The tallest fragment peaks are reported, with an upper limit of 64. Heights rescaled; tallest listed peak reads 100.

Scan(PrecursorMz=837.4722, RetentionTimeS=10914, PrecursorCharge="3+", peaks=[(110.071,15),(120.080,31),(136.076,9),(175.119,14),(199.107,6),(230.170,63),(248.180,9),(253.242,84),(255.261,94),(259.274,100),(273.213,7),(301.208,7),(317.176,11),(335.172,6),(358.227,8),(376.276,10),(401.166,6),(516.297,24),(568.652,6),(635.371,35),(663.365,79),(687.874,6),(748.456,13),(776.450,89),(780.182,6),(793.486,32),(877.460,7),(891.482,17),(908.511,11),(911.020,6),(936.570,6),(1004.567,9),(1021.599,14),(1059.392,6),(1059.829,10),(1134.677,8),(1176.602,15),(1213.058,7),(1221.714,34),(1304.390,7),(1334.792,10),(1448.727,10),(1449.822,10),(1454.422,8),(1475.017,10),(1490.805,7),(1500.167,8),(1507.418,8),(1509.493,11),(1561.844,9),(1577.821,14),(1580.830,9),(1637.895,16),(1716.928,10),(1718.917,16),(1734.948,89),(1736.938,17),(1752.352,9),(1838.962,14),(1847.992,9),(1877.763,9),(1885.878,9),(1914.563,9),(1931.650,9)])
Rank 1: [TMT6plex]-AGTGFLPTSDLSLIDNFK[TMT6plex]R
Estimated confidence: firm
Lower-ranked matches: nothing close
Mods: a TMT 6/10/11-plex tag on the N-terminus and a TMT 6/10/11-plex tag on K18; Chemical formula: C108[13C]8H186N26[15N]2O33; Monoisotopic mass: 2509.3946 Da; Bonds covered: 14 of 18; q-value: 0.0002; From protein: Small ribosomal subunit protein mS29 (MGAL_10B026327, A0A8B6FYB5); Protein positions: 302-320; Neutral mass: 2509.395 Da; Order not fixed by the main ion series: T3-G4, T8-S9, N16-K18
Fragment assignments: 120.080: immonium F; 175.119: y1+; 199.107: int(PT); 230.170: whole tag; 273.213: a1+; 301.208: b1+; 358.227: b2+; 401.166: int(PTSD); 516.297: b4+; 635.371: a5+; 663.365: b5+; 748.456: a6+; 776.450: b6+; 793.486: y4+; 891.482: y5-NH3+; 908.511: y5+; 1004.567: y6-NH3+; 1021.599: y6+; 1134.677: y7+; 1176.602: b10+; 1221.714: y8+; 1334.792: y9+; 1449.822: y10+; 1637.895: y12+; 1716.928: y13-H2O+; 1734.948: y13+

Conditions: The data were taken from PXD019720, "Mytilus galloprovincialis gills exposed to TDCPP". Source organism: Mytilus galloprovincialis. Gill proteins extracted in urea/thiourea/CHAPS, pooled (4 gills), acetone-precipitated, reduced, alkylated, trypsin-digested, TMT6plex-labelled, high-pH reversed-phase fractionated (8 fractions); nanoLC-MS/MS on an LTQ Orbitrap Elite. Sample conditions: run type: fraction series; material: gills; mixed conditions: control, solvent control (acetone) and TDCPP 10 µg/L at 7 and 28 days; extract: high pH reversed-phase peptide fraction; fraction: fraction 7. The proteins underwent trypsin digestion. Instrument for these spectra: LTQ Orbitrap Elite.